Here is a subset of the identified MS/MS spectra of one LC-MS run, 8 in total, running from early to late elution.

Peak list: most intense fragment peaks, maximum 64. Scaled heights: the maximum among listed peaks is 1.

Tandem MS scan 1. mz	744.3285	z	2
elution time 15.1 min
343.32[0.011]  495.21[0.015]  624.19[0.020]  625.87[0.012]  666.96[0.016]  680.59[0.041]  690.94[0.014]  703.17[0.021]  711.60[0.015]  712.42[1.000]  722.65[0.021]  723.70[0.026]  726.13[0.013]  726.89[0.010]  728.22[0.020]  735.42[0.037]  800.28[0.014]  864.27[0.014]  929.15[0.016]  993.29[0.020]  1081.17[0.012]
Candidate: [TMT6plex]-LM[Oxidation]SSAEEC[Carbamidomethyl]C[Carbamidomethyl]R
Posterior probability: 90%
Ions assigned: 495.21 -> y3+, 624.19 -> y4+, 735.42 -> b5+, 993.29 -> b7+

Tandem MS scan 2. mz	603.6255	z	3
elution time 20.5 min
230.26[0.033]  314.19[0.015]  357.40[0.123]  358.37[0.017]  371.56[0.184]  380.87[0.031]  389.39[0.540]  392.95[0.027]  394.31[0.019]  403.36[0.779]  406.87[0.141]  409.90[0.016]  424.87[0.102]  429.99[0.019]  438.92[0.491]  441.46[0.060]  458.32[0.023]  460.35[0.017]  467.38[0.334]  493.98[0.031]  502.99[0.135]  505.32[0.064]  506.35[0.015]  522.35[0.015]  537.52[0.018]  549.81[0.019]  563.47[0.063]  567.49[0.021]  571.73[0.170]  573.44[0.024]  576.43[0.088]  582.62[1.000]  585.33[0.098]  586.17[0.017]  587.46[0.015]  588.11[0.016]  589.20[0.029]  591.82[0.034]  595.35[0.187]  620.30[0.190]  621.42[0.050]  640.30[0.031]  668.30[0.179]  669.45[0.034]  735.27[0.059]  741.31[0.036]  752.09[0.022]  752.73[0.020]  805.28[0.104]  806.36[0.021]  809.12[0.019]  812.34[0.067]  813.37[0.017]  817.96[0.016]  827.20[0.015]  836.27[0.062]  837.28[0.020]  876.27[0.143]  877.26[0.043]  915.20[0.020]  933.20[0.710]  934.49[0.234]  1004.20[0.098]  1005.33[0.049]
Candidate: [TMT6plex]-QM[Oxidation]YHAPTDC[Carbamidomethyl]ATIR
Posterior probability: 99%
Ions assigned: 389.39 -> y3+, 620.30 -> y5+, 735.27 -> y6+, 836.27 -> y7+, 933.20 -> y8+, 467.38 -> y8++, 1004.20 -> y9+, 502.99 -> y9++, 571.73 -> y10++, 505.32 -> b2+, 668.30 -> b3+, 805.28 -> b4+, 403.36 -> b4++, 876.27 -> b5+, 438.92 -> b5++, 595.35 -> b8++, 640.30 -> a3+, 506.35 -> b2+ 13C, 621.42 -> y5+ 13C, 669.45 -> b3+ 13C, 806.36 -> b4+ 13C, 837.28 -> y7+ 13C, 877.26 -> b5+ 13C, 1005.33 -> y9+ 13C

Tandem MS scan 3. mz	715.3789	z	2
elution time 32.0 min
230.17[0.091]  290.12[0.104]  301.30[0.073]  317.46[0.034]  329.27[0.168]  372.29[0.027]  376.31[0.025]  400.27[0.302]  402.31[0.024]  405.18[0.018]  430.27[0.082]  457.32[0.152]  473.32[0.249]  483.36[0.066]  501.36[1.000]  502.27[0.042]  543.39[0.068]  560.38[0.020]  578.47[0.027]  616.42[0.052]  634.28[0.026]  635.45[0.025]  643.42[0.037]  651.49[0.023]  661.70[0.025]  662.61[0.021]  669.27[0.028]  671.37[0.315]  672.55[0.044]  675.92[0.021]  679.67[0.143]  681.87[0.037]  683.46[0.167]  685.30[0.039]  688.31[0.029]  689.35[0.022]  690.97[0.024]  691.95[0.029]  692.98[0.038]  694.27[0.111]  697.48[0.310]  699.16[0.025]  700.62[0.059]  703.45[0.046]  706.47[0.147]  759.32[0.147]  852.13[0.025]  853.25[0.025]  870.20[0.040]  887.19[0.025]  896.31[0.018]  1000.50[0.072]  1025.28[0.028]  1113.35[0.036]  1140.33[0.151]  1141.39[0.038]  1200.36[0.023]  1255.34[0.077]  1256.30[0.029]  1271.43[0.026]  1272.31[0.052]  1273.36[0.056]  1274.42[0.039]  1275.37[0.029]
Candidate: [TMT6plex]-SLLQPQEDDR
Posterior probability: 99%
Ions assigned: 290.12 -> y2+, 405.18 -> y3+, 759.32 -> y6+, 1000.50 -> y8+, 430.27 -> b2+, 543.39 -> b3+, 671.37 -> b4+, 402.31 -> a2+, 643.42 -> a4+, 706.47 -> precursor-H2O++, 672.55 -> b4+ 13C

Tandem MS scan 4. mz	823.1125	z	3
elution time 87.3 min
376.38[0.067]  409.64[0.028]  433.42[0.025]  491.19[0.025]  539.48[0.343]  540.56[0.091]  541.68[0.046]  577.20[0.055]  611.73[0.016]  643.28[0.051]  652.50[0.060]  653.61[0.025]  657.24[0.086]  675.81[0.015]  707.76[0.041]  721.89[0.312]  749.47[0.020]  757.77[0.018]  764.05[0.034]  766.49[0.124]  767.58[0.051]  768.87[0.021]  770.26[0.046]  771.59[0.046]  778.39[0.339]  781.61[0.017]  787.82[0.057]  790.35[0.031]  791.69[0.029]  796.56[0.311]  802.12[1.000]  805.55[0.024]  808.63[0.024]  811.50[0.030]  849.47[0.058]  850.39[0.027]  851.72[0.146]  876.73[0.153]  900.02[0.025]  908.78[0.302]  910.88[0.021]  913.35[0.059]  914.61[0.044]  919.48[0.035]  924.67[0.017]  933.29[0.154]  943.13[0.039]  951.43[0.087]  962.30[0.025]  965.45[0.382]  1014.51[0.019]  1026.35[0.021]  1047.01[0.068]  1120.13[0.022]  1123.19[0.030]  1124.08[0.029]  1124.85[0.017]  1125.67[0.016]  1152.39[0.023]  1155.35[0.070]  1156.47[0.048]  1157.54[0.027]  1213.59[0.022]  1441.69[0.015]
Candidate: [TMT6plex]-TK[TMT6plex]EYTAC[Carbamidomethyl]ELM[Oxidation]NIYK[TMT6plex]
Posterior probability: 99%
Ions assigned: 376.38 -> y1+, 539.48 -> y2+, 652.50 -> y3+, 766.49 -> y4+, 657.24 -> b7++, 1441.69 -> b8+, 778.39 -> b9++, 851.72 -> b10++, 908.78 -> b11++, 965.45 -> b12++, 749.47 -> y4-NH3+, 540.56 -> y2+ 13C, 653.61 -> y3+ 13C, 767.58 -> y4+ 13C

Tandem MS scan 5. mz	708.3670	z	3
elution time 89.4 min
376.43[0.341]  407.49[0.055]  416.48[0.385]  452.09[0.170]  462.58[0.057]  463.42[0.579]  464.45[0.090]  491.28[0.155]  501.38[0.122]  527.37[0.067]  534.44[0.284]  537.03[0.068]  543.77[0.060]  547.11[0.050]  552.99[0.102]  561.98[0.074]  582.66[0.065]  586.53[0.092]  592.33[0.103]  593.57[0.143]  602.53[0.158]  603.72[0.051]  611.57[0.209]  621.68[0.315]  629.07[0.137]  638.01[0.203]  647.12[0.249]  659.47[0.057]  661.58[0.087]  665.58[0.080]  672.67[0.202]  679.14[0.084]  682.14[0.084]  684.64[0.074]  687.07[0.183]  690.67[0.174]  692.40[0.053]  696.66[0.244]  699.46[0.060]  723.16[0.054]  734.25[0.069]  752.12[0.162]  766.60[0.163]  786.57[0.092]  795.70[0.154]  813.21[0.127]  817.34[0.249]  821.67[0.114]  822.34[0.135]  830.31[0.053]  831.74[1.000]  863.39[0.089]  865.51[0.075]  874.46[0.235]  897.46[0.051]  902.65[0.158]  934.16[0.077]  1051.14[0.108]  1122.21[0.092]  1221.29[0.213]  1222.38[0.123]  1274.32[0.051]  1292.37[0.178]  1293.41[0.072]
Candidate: [Acetyl]-SSNC[Carbamidomethyl]TSTTAVAVAPLSASK[TMT6plex]
Posterior probability: 99%
Ions assigned: 376.43 -> y1+, 463.42 -> y2+, 534.44 -> y3+, 621.68 -> y4+, 831.74 -> y6+, 416.48 -> y6++, 902.65 -> y7+, 452.09 -> y7++, 501.38 -> y8++, 537.03 -> y9++, 586.53 -> y10++, 672.67 -> y12++, 723.16 -> y13++, 766.60 -> y14++, 817.34 -> y15++, 897.46 -> y16++, 491.28 -> b4+, 592.33 -> b5+, 679.14 -> b6+, 561.98 -> b11++, 611.57 -> b12++, 647.12 -> b13++, 752.12 -> b15++, 795.70 -> b16++, 874.46 -> b18++, 863.39 -> b8-H2O+, 552.99 -> b11-H2O++, 602.53 -> b12-H2O++, 638.01 -> b13-H2O++, 786.57 -> b16-H2O++, 865.51 -> b18-H2O++, 464.45 -> y2+ 13C

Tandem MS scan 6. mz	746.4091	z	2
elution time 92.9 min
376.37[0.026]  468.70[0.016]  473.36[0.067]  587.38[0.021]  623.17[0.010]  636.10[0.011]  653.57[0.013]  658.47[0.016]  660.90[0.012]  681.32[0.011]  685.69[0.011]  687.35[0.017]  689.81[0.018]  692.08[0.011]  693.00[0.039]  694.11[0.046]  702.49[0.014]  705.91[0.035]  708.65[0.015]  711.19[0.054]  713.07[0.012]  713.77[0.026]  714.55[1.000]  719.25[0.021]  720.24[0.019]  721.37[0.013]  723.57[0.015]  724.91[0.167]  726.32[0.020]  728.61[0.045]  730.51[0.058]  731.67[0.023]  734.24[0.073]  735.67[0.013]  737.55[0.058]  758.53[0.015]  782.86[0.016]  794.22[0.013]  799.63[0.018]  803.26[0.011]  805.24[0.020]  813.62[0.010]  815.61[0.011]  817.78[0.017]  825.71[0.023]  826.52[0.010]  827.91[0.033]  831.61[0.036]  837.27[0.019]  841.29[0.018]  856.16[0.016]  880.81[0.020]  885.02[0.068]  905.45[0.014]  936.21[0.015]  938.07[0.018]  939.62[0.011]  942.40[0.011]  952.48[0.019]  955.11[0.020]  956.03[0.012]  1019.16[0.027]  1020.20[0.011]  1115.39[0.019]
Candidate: [TMT6plex]-M[Oxidation]YFAFNPK[TMT6plex]
Posterior probability: 90%
Ions assigned: 376.37 -> y1+, 473.36 -> y2+, 587.38 -> y3+, 734.24 -> y4+, 737.55 -> precursor-H2O++

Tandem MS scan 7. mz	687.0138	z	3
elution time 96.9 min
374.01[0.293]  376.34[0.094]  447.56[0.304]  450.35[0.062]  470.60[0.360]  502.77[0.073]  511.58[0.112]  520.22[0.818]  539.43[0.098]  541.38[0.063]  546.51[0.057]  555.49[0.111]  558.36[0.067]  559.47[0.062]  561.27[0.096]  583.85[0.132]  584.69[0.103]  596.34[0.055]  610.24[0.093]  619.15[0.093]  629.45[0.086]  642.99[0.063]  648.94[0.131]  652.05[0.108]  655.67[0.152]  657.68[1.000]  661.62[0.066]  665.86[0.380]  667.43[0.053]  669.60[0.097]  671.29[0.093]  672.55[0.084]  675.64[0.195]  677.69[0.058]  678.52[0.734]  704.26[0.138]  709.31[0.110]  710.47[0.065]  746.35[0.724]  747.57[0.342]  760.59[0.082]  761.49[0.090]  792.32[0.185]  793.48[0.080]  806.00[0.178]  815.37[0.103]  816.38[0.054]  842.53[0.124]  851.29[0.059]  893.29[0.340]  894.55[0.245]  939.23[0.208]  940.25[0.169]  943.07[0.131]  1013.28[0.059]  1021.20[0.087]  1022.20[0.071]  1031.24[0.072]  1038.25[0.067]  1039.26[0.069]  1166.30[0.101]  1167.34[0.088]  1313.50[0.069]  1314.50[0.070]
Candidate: [TMT6plex]-QPSSYFVQFPQAM[Oxidation]QR
Posterior probability: 99%
Ions assigned: 746.35 -> y6+, 893.29 -> y7+, 447.56 -> y7++, 1021.20 -> y8+, 511.58 -> y8++, 561.27 -> y9++, 851.29 -> y14++, 792.32 -> b5+, 939.23 -> b6+, 1038.25 -> b7+, 520.22 -> b7++, 1166.30 -> b8+, 583.85 -> b8++, 1313.50 -> b9+, 657.68 -> b9++, 943.07 -> b14++, 842.53 -> y14-H2O++, 793.48 -> b5+ 13C, 1022.20 -> y8+ 13C, 1167.34 -> b8+ 13C, 1314.50 -> b9+ 13C

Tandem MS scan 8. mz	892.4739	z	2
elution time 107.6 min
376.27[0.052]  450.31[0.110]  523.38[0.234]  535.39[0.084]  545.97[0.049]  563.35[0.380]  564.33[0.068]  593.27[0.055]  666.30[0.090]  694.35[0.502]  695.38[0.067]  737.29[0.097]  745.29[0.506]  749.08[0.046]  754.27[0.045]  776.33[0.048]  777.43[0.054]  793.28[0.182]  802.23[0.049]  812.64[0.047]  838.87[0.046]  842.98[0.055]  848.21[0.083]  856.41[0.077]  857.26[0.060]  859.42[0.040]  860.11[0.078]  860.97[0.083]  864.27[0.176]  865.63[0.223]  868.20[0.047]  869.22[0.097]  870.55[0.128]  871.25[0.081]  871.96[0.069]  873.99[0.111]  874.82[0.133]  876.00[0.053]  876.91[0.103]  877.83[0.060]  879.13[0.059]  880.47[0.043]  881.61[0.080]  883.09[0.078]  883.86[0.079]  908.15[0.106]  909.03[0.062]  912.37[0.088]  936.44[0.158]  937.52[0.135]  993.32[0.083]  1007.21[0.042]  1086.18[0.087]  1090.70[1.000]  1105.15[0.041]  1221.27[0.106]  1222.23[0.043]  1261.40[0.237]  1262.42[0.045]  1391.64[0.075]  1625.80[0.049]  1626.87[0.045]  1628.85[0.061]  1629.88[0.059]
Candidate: [TMT6plex]-YGLMPGPSNDFK[TMT6plex]
Posterior probability: 99%
Ions assigned: 376.27 -> y1+, 523.38 -> y2+, 936.44 -> y6+, 993.32 -> y7+, 1090.70 -> y8+, 545.97 -> y8++, 450.31 -> b2+, 563.35 -> b3+, 694.35 -> b4+, 848.21 -> b6+, 1261.40 -> b10+, 535.39 -> a3+, 666.30 -> a4+, 564.33 -> b3+ 13C, 695.38 -> b4+ 13C, 1262.42 -> b10+ 13C

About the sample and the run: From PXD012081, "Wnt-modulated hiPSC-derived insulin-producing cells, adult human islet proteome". This one is from Homo sapiens. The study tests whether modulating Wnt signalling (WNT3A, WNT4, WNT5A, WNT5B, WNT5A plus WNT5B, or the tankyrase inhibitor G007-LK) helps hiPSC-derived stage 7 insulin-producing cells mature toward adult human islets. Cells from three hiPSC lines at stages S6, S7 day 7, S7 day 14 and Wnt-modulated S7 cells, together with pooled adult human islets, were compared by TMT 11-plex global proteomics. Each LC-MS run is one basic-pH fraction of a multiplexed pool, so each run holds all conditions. Sample details: run type: fraction series; material: hiPSC-derived pancreatic endocrine cells and adult pancreatic islets (mixed in TMT pool); extract: basic pH reversed-phase peptide fraction. For digestion, trypsin was used. Spectra were recorded on Orbitrap Fusion using CID fragmentation. MS2 resolution: low (0.5 m/z tolerance).